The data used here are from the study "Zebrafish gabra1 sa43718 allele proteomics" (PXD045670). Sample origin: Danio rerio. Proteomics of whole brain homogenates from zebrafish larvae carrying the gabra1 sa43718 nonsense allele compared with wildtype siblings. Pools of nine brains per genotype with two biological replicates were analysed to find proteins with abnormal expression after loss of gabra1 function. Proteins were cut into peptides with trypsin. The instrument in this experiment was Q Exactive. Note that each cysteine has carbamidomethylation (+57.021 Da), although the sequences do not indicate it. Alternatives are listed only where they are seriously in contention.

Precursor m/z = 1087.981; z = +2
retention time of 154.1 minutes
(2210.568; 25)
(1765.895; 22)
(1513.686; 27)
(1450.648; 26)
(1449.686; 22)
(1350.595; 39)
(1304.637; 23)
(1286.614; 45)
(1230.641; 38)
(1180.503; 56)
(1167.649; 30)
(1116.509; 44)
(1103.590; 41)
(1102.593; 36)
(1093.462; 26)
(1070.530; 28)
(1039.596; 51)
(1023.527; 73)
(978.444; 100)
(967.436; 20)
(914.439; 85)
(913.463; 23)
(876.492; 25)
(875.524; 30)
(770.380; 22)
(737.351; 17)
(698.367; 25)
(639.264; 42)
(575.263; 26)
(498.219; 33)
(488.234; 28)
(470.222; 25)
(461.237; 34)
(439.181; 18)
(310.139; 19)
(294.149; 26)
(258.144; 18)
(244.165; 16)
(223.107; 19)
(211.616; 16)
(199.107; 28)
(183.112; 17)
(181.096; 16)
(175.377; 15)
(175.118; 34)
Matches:
  ISAENM[+15.9949]YGISDPLESEEM[+15.9949]K, 90%
Mods: oxidation on M6 and oxidation on M18
Explained intensity: 38%
Cleavages seen: 7 of 18
Protein's organism: Danio rerio
Order not fixed by the main ion series: I1-M6, G8-I9, P12-E14, S15-E17, M18-K19
Marked peaks:
| m/z | ion |
|---|---|
| 183.112 | b(2)-H2O |
| 244.165 | a(3) |
| 258.144 | int GIS |
| 294.149 | y(2) |
| 488.234 | y(4)-CH4SO |
| 498.219 | b(5)-NH3 |
| 575.263 | y(5)-CH4SO |
| 639.264 | y(5) |
| 978.444 | y(8) |
| 1093.462 | y(9) |
| 1116.509 | y(10)-CH4SO |
| 1180.503 | y(10) |
| 1286.614 | y(12)-CH4SO |
| 1350.595 | y(12) |
| 1513.686 | y(13) |